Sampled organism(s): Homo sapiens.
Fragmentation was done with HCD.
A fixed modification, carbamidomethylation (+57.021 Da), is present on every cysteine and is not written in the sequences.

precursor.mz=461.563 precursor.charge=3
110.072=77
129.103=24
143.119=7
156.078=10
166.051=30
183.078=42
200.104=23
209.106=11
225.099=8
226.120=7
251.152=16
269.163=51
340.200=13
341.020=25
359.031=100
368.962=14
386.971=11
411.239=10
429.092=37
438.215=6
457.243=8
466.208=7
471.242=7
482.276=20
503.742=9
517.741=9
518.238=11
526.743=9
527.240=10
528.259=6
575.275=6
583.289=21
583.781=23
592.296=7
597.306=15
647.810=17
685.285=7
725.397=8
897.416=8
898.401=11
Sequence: AQQNTDKDAAAHL
Confidence in the match: confident, 99%
Modified residues: none | Monoisotopic mass: 1381.6586 Da | Backbone bonds with an ion: 9 of 12 | Precursor neutral mass: 1381.667 Da | Order not fixed by the main ion series: A1-Q2, T5-D6, H12-L13
Fragment assignments: 269.163 y2+ | 340.200 y3+ | 411.239 y4+ | 482.276 y5+ | 597.306 y6+ | 725.397 y7+ | 471.242 y9++ | 528.259 y10++ | 592.296 y11++ | 200.104 b2+ | 251.152 y2-H2O+ | 583.289 y11-H2O++ | 583.781 y11-NH3++ | 647.810 y12-NH3++ | 183.078 b2-NH3+ | 209.106 int. AH | 110.072 immonium H